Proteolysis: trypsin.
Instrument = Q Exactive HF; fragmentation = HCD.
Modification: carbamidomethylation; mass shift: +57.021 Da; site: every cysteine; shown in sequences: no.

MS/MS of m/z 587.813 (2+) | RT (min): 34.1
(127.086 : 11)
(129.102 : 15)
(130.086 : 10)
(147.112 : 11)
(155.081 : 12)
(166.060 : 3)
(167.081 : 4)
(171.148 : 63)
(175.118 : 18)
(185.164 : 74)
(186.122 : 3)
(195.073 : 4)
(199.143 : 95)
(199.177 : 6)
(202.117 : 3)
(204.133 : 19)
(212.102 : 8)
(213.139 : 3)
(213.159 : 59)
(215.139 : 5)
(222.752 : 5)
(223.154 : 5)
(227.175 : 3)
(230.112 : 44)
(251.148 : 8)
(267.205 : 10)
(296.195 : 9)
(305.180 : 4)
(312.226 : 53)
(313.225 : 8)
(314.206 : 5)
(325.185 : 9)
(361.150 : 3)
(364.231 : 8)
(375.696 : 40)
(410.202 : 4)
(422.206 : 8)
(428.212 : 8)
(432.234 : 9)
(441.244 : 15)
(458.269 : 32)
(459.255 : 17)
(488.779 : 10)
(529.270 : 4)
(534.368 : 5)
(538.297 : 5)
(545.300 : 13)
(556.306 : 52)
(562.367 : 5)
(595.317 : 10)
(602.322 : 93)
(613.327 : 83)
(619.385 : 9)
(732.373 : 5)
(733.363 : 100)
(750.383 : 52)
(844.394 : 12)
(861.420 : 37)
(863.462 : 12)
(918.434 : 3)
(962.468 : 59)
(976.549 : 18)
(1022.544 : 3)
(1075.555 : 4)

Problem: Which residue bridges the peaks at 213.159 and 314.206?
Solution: The interval measures 101.047 and matches threonine (T), residue mass 101.048.

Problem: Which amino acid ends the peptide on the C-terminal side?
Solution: It is arginine (R).

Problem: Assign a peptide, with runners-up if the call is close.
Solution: VLTQMGSPSVR [99%]

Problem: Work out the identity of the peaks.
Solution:
ion	m/z
y1 +R	175.118
y4 +PSV	458.269
y5 +S	545.300
y6 +G	602.322
y7 +M	733.363
y8 +Q	861.420
y9 +T	962.468
y10 +L	1075.555
b2 +VL	213.159
b3 +T	314.206
y4-NH3	441.244
y8-NH3	844.394
y8-H2O++	422.206
y10-H2O++	529.270
b3-H2O	296.195
a2	185.164
internal-TQ-CO	202.117
internal-TQ-H2O	212.102
internal-LT	215.139
internal-TQ	230.112
internal-TQM	361.150